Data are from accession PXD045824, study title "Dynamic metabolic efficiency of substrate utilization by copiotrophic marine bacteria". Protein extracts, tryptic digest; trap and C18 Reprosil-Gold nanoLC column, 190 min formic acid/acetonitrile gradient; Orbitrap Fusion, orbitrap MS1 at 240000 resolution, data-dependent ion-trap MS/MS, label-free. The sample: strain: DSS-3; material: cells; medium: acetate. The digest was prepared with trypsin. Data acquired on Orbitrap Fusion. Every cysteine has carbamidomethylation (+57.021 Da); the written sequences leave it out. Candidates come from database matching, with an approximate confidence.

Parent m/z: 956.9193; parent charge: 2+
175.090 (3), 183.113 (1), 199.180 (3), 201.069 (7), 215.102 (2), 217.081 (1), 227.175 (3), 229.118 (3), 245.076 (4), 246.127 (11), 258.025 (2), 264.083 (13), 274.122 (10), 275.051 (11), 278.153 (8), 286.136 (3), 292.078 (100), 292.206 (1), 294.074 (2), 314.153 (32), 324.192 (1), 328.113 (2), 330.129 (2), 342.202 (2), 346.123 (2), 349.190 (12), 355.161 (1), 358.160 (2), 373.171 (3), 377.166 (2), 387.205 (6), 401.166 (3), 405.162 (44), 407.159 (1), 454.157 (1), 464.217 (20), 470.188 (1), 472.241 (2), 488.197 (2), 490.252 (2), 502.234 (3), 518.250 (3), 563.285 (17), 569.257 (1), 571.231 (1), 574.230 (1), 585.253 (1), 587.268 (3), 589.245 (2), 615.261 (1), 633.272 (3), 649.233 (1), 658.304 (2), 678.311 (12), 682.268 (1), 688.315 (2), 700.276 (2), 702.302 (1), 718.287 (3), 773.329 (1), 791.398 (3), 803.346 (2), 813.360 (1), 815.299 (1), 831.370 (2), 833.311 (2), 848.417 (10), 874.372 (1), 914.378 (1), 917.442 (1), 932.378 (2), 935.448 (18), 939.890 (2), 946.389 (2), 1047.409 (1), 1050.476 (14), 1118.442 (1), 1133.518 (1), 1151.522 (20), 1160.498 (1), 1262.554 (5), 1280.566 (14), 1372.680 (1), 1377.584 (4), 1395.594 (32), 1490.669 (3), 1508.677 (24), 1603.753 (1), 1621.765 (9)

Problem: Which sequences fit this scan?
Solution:
1. MCILDETDSGLDVDAMK (99%)

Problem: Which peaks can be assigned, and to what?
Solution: y2 (278.153) | y3 (349.190) | y4 (464.217) | y5 (563.285) | y6 (678.311) | y7 (791.398) | y8 (848.417) | y9 (935.448) | y10 (1050.476) | y11 (1151.522) | y12 (1280.566) | y13 (1395.594) | y14 (1508.677) | y15 (1621.765) | b2 (292.078) | b3 (405.162) | b4 (518.250) | b5 (633.272) | y9-18 (917.442) | y11-18 (1133.518) | y12-18 (1262.554) | y13-18 (1377.584) | y14-18 (1490.669) | y15-18 (1603.753) | b5-18 (615.261) | b9-18 (1047.409) | a2 (264.083) | a3 (377.166) | a4 (490.252) | internal IL-28 (199.180) | internal DV (215.102) | internal TD (217.081) | internal IL (227.175) | internal LD (229.118) | internal DE (245.076) | internal CI-28 (246.127) | internal CI (274.122) | internal DET-18 (328.113) | internal DVD (330.129) | internal ILD (342.202) | internal DET (346.123) | internal LDE (358.160) | internal DSGL (373.171) | internal CIL (387.205) | internal DVDA (401.166) | internal CILD (502.234)

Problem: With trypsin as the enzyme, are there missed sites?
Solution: No missed sites.

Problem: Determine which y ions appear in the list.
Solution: y2, y3, y4, y5, y6, y7, y8, y9, y10, y11, y12, y13, y14 and y15.